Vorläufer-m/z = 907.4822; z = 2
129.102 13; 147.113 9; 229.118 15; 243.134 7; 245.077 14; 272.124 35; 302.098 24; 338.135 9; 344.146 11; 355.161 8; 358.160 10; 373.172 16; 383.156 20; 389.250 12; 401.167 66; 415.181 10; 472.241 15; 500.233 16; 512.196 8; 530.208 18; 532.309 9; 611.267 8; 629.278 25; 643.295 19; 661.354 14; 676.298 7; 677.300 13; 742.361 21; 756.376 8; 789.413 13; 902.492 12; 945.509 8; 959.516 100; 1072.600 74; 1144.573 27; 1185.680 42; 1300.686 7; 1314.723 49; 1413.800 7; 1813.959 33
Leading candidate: VGDEVEIIGLQEE[Methyl]NKK (85%); else something else (15%)
Chemical formula: C78H132N20O29 | Precursor error: +1.6 ppm | Intensity explained: 83% | Backbone bonds with an ion: 12 of 15 | Protein: Elongation factor Tu (tuf, P33166) | Position in protein: 240-255 | Protein's organism: Bacillus subtilis | Observed mass: 1812.950 Da
Annotated peaks: [(959.516, "y8"), (1072.600, "y9"), (401.167, "b4"), (1314.723, "y11"), (1185.680, "y10"), (272.124, "b3"), (1813.959, "parent"), (629.278, "b6"), (302.098, "internal GDE"), (742.361, "b7"), (383.156, "b4-H2O"), (373.172, "a4"), (500.233, "b5"), (229.118, "internal EV"), (472.241, "a5"), (245.077, "internal DE"), (661.354, "y5"), (129.102, "a2"), (789.413, "y6"), (389.250, "y3"), (902.492, "y7"), (344.146, "internal DEV"), (358.160, "internal EVE"), (532.309, "y4"), (147.113, "y1"), (611.267, "b6-H2O"), (243.134, "internal EI"), (1413.800, "y12")]

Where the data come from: Species sampled: Bacillus subtilis subsp. subtilis str. 168. Recorded for this sample: strain: 168. The enzyme used for digestion was trypsin. The spectra were recorded on Q Exactive.